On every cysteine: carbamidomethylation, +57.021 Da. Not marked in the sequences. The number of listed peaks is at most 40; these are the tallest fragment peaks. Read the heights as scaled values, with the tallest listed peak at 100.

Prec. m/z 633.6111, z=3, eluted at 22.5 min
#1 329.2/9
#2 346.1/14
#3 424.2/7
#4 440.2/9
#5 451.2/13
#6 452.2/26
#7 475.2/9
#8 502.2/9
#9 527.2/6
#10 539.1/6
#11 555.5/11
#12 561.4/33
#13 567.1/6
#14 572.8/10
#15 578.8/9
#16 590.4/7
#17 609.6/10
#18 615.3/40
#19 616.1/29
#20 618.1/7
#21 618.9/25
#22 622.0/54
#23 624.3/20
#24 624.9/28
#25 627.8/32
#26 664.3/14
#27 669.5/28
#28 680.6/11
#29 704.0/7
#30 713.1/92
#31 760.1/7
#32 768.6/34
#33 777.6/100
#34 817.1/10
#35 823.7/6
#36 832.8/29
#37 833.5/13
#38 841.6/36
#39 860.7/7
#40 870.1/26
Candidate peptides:
1. CGQESTDTERAPGKDTF (confident)
Modifications: only the fixed ones
Formula: C76H119N23O32S
Monoisotopic mass: 1897.8112 Da
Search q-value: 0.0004
Taxon: Homo sapiens
Measured neutral mass: 1897.811 Da
Residues whose order the peaks leave open: T6-T8, E9-A11, G13-D15
Annotation:
329.2 b3-NH3
346.1 b3
440.2 b8²⁺
475.2 b4
561.4 y10²⁺ or y15³⁺
567.1 y5
578.8 b16³⁺
618.1 b11²⁺
627.8 p-H2O³⁺
664.3 y6
669.5 y12²⁺
704.0 y13-H2O²⁺
713.1 y13²⁺
777.6 y14²⁺
817.1 b15²⁺
841.6 y15²⁺
870.1 y16²⁺

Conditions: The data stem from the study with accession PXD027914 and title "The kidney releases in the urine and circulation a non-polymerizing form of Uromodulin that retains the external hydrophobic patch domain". The sample is from Homo sapiens. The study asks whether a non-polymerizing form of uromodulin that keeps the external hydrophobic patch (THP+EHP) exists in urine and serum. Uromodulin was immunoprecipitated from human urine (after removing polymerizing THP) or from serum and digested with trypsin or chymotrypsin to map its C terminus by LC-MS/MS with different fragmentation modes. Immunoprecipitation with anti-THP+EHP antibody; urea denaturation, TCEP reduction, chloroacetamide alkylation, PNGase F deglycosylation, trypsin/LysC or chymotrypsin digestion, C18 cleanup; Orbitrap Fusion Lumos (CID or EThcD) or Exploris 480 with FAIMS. The sample: method: Orbitrap Fusion Lumos, chymotrypsin digest, CID. Proteins were cut into peptides with chymotrypsin. Fragmentation method: CID. Fragment m/z values are accurate only to about 0.5.